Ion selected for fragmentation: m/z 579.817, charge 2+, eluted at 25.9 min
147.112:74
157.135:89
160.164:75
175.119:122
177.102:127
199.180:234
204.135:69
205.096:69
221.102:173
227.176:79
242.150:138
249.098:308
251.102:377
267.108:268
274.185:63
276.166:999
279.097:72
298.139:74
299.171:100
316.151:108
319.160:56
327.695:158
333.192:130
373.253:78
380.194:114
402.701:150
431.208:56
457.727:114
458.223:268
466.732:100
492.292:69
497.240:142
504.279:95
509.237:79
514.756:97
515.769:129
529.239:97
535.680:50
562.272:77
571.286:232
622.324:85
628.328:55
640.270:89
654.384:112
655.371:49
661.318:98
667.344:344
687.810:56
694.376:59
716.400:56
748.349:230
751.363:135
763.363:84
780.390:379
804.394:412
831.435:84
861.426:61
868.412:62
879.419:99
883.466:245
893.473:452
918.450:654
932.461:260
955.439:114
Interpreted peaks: 175.12 (y1 +R) | 276.17 (y2 +T) | 504.28 (y4 +ID) | 667.34 (y5 +Y) | 804.39 (y6 +H) | 402.70 (y6^2) | 932.46 (y7 +Q) | 466.73 (y7^2) | 227.18 (b2 +LL) | 492.29 (b4 +QH) | 883.47 (b7 +YID) | 457.73 (y7-H2O^2) | 458.22 (y7-NH3^2) | 514.76 (y8-NH3^2) | 199.18 (a2) | 529.24 (int HYID)
Putative IDs:
1. LLQHYIDTR	secure, 99%
Calculated monoisotopic mass: 1157.6193 Da
Matched intensity: 36%
Bonds covered: 6 of 8
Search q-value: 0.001
Order not shown by the fragments: I6-D7

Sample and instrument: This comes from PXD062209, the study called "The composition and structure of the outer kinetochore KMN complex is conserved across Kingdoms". Sample from Arabidopsis thaliana. Protease for the digest: trypsin. MS instrument: Q Exactive.